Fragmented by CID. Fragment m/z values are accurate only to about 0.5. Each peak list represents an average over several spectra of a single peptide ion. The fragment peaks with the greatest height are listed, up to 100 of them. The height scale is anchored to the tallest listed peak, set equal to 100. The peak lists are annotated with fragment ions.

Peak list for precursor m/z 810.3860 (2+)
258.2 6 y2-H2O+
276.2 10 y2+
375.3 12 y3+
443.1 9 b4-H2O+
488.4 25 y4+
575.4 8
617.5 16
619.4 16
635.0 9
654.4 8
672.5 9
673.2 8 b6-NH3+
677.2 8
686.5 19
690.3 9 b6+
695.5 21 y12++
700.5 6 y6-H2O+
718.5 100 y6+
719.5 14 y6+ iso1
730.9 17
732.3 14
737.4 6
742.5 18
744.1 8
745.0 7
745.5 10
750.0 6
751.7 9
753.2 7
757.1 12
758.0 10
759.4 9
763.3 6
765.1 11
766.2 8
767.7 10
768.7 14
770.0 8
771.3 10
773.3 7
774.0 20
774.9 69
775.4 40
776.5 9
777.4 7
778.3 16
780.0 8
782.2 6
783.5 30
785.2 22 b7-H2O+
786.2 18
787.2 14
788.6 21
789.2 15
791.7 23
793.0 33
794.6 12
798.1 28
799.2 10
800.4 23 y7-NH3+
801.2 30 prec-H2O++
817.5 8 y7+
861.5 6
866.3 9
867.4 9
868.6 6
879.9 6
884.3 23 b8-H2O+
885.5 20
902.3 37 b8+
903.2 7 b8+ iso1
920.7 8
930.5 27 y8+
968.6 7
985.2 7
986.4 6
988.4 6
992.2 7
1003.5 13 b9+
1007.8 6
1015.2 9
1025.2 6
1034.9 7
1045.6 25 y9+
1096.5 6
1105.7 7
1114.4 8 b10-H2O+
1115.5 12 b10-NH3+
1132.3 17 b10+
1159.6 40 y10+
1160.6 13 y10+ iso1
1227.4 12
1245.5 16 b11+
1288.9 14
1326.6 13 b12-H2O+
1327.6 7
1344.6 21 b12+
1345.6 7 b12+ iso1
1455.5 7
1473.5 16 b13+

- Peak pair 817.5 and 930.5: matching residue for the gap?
  The two peaks differ by 113.0; this matches leucine or isoleucine (L/I), residue mass 113.1.

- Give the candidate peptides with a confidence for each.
  DDTENDLVTELVEK
Posterior probability: 99%

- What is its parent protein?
  Nucleoporin nup120 (nup120, O43044), residues 805 to 818.

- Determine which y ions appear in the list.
  y2, y3, y4, y6, y7, y8, y9, y10 and y12.